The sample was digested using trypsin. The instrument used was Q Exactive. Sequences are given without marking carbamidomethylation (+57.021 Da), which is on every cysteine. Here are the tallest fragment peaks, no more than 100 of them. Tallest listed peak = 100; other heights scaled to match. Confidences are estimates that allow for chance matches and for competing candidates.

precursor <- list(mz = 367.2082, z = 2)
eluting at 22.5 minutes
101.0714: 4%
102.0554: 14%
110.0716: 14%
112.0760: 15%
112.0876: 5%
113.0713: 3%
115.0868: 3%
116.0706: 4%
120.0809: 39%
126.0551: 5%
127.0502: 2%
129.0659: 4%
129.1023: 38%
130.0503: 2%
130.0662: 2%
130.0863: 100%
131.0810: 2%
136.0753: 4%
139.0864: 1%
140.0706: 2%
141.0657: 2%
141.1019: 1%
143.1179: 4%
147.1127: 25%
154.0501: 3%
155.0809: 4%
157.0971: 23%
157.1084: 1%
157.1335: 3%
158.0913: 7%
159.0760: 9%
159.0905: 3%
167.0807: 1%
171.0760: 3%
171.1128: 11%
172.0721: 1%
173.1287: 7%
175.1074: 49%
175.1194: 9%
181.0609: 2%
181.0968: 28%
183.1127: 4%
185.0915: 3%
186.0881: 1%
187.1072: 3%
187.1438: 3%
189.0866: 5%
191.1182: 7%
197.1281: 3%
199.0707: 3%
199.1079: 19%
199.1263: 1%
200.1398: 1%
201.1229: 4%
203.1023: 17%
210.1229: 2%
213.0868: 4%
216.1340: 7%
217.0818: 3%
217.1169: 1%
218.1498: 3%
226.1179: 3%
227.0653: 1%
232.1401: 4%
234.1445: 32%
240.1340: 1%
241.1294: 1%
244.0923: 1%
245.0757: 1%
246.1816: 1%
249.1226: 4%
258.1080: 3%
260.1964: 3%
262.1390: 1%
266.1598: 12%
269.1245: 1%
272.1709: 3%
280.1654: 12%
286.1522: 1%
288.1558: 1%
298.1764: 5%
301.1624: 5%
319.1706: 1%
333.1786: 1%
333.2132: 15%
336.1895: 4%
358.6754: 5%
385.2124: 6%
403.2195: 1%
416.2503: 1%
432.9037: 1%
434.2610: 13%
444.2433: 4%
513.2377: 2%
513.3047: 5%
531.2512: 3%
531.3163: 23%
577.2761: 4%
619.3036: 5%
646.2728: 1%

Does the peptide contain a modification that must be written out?
Negative.

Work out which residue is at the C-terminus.
That is lysine (K).

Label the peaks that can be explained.
y1	147.1127
y2	234.1445
y3	333.2132
y4	434.2610
y5	531.3163
y5++	266.1598
b2	203.1023
y1-H2O	129.1023
y1-NH3	130.0863
y2-H2O	216.1340
y2-NH3	217.1169
y4-H2O	416.2503
y5-H2O	513.3047
b2-H2O	185.0915
a2	175.1074
int TP-CO	171.1128
int TV-CO	173.1287
int TP-H2O	181.0968
int TV-H2O	183.1127
int VS	187.1072
int TP	199.1079
int TV	201.1229
int PTV-H2O	280.1654
int TVS	288.1558
int PTV	298.1764

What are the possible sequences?
TTPTVSK
P(correct): 0.99